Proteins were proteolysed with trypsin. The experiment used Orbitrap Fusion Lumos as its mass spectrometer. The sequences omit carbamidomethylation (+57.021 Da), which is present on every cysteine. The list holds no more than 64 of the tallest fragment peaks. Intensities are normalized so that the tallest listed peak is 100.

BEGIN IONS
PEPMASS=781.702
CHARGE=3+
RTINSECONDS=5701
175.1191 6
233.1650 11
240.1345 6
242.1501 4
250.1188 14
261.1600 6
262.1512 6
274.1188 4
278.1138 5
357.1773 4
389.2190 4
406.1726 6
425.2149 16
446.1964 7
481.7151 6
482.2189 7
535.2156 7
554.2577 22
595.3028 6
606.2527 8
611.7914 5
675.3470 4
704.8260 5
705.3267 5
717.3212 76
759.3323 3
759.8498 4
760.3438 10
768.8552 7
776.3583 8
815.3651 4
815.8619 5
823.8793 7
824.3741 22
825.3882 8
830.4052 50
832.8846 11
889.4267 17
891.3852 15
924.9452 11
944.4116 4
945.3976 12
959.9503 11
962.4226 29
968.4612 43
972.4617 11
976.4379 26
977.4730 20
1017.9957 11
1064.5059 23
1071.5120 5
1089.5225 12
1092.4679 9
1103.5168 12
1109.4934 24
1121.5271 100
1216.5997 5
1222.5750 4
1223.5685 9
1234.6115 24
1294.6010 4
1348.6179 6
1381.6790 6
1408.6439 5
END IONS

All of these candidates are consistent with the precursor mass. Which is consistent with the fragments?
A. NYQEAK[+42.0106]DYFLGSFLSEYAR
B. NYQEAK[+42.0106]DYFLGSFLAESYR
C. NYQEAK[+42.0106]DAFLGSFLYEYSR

C fits best. The b and y ion matches total 9 for A, 12 for B and 24 for C.

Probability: 90%
Interpreted peaks: 175.1191 is y1, 233.1650 is int FL-CO, 242.1501 is int AK[+42.0106], 250.1188 is a2, 261.1600 is int FL, 262.1512 is y2, 278.1138 is b2, 357.1773 is int AK[+42.0106]D, 389.2190 is int AFLG, 406.1726 is b3, 425.2149 is y3, 446.1964 is b7(2+), 481.7151 is b8(2+), 482.2189 is b8(2+) isotope, 535.2156 is b4, 554.2577 is y4, 606.2527 is b5, 611.7914 is b10(2+), 717.3212 is y5, 759.3323 is b6-NH3, 776.3583 is b6, 830.4052 is y6, 891.3852 is b7, 944.4116 is b8-H2O, 945.3976 is b8-NH3, 959.9503 is b16(2+), 962.4226 is b8, 977.4730 is y7, 1064.5059 is y8, 1092.4679 is b9-NH3, 1103.5168 is y9-H2O, 1109.4934 is b9, 1121.5271 is y9, 1216.5997 is y10-H2O, 1222.5750 is b10, 1234.6115 is y10, 1348.6179 is b12-H2O, 1381.6790 is y11